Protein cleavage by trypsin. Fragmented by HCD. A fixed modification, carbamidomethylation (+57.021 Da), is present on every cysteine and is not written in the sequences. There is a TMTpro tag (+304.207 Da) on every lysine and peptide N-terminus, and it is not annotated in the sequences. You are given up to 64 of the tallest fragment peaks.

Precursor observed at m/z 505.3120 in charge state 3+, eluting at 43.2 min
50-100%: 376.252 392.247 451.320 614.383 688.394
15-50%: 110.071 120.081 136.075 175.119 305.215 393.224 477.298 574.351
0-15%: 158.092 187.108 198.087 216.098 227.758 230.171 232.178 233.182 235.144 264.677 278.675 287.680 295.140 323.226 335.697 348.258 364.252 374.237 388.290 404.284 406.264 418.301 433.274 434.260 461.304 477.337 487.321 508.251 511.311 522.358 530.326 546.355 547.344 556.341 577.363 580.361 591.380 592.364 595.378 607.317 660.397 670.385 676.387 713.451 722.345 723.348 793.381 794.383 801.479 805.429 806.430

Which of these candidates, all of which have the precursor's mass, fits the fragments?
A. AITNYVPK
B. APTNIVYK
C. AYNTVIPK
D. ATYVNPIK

Final answer: B, APTNIVYK. Matches (b and y ions) = 2 for A, 7 for B, 2 for C and 3 for D.

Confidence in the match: 0.99
Annotation:
136.075,Y immonium
198.087,int(TN-H2O)
216.098,int(TN)
305.215,tag ion
348.258,a1
376.252,b1
451.320,y1
546.355,a3
556.341,b3-H2O
574.351,b3
614.383,y2
660.397,a4
670.385,b4-H2O
688.394,b4
713.451,y3
801.479,b5